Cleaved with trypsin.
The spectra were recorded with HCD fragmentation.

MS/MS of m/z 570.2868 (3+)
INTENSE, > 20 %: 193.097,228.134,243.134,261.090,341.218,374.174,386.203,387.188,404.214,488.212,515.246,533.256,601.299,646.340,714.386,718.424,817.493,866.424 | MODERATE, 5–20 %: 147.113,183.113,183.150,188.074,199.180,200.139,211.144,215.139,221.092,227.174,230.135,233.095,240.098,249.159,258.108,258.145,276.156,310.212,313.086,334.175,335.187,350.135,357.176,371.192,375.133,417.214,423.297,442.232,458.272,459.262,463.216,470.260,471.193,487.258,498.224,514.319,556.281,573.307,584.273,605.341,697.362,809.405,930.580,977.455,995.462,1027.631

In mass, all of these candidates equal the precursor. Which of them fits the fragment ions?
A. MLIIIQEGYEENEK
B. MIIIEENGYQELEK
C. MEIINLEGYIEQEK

C.

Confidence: 99%
Fragment matches:
* 147.11 = y1
* 193.10 = int GY-28
* 199.18 = int II-28
* 200.14 = int IN-28
* 215.14 = int EI-28
* 221.09 = int GY
* 227.17 = int II
* 228.13 = int IN
* 233.10 = a2
* 240.10 = int EQ-18
* 243.13 = int EI
* 258.11 = int EQ
* 258.15 = y2-18
* 261.09 = b2
* 276.16 = y2
* 334.18 = int GYI
* 341.22 = int IIN
* 350.14 = int EGY
* 357.18 = int NLE
* 371.19 = int IEQ
* 374.17 = b3
* 386.20 = y3-18
* 387.19 = y3-17
* 404.21 = y3
* 459.26 = a4
* 463.22 = int LEGY
* 470.26 = int EIIN
* 487.26 = b4
* 515.25 = y4-18
* 533.26 = y4
* 573.31 = a5
* 584.27 = b5-17
* 601.30 = b5
* 646.34 = y5
* 697.36 = b6-17
* 714.39 = b6
* 809.41 = y6
* 866.42 = y7
* 977.46 = y8-18
* 995.46 = y8